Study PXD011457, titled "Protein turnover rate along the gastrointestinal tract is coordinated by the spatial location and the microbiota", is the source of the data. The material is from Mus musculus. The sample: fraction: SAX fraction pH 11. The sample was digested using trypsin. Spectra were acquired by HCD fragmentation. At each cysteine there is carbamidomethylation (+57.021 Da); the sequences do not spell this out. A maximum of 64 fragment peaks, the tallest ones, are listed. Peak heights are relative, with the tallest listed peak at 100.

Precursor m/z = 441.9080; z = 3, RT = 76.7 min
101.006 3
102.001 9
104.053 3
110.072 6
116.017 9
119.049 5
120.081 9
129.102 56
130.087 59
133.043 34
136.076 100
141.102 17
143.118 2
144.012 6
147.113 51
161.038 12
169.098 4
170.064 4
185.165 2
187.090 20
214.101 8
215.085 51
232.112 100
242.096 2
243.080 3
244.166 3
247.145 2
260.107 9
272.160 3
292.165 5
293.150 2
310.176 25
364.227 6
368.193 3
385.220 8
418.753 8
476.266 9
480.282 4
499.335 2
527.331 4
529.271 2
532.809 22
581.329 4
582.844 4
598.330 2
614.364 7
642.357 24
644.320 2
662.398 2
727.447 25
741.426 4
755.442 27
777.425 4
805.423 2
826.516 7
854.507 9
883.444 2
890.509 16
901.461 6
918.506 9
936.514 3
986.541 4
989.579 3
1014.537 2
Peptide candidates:
#1 CVIDRVTGLYK (99%)
PTMs: only the fixed ones
Calculated mass: 1322.7017 Da
Error: +0.4 ppm
Matched intensity: 60%
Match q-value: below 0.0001
Protein: Calcium-activated chloride channel regulator 1 (Clca1, Q9D7Z6)
Neutral mass: 1322.702 Da
Assignments:
ion	m/z
y1-18	129.10
y1-17	130.09
a1	133.04
immonium Y	136.08
y1	147.11
a2	232.11
b2-18	242.10
b2	260.11
internal-TGL	272.16
y2-18	292.17
y2-17	293.15
y2	310.18
internal-IDR	385.22
y7^2	418.75
y8^2	476.27
y4	480.28
y9^2	532.81
y5	581.33
b5	644.32
b8-18	883.44
b8	901.46
a9	986.54
b9	1014.54